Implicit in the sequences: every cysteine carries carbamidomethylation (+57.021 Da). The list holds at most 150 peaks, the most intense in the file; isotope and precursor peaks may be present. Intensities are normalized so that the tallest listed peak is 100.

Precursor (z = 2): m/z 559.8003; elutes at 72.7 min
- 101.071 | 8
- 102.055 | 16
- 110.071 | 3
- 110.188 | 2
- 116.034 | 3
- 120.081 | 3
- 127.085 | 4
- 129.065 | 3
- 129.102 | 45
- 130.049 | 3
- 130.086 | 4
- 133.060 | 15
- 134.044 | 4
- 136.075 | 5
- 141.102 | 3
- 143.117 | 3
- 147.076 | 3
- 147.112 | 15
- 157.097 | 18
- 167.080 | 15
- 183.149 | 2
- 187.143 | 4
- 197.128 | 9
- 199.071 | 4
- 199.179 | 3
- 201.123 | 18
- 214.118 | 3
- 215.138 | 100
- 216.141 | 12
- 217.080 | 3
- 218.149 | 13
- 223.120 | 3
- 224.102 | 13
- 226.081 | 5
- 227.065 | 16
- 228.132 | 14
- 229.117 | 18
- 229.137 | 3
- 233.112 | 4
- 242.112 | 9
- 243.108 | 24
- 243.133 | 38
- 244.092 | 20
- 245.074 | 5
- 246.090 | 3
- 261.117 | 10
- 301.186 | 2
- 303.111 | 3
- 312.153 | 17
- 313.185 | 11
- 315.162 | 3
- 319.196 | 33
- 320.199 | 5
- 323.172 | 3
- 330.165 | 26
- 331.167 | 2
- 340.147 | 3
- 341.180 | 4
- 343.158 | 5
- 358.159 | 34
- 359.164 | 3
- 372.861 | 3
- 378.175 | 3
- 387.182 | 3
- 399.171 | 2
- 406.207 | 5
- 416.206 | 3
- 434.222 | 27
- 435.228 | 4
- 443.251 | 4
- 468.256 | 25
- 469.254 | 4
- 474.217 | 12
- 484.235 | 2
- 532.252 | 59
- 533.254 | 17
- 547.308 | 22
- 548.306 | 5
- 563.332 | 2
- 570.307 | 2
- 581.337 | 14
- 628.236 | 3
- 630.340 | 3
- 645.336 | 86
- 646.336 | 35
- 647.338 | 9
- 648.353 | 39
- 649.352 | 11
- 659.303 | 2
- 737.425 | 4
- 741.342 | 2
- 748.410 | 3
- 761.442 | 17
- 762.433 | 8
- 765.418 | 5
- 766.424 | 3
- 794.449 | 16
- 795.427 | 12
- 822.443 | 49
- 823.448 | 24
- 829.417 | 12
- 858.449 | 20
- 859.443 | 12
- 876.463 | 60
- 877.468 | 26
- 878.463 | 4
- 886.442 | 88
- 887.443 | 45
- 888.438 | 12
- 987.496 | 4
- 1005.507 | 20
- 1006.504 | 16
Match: LEDLTLDTAK
Estimated probability: 0.99
Formula: C48H83N11O19
Theoretical neutral mass: 1117.5867 Da
Bonds covered: 9 of 9
Source protein: Large ribosomal subunit protein uL4 (rplD, P42921)
Species: Bacillus subtilis
Residues the ladder does not order: none
Fragment ions: y1 = 147.11 | y2 = 218.15 | y3 = 319.20 | y4 = 434.22 | y5 = 547.31 | y6 = 648.35 | y7 = 761.44 | y8 = 876.46 | y9 = 1005.51 | b2 = 243.13 | b3 = 358.16 | y1-H2O = 129.10 | y1-NH3 = 130.09 | y2-NH3 = 201.12 | y3-H2O = 301.19 | y6-H2O = 630.34 | y8-H2O = 858.45 | y9-H2O = 987.50 | b3-H2O = 340.15 | a2 = 215.14 | a3 = 330.17 | internal-DLTL = 443.25 | imm. E = 102.06 | a2 iso1 = 216.14 | y3 iso1 = 320.20 | a3 iso1 = 331.17 | b3 iso1 = 359.16 | y4 iso1 = 435.23 | y5 iso1 = 548.31 | y6 iso1 = 649.35 | y8 iso1 = 877.47 | y9 iso1 = 1006.50

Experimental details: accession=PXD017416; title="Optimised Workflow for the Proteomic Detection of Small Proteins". Sampled organism(s): Bacillus subtilis subsp. subtilis str. 168. Experimental condition: strain: 168 trp+; material: cells (intracellular proteins); extract: Lys-C digest; method: Q Exactive, HCD. Fragmentation | HCD.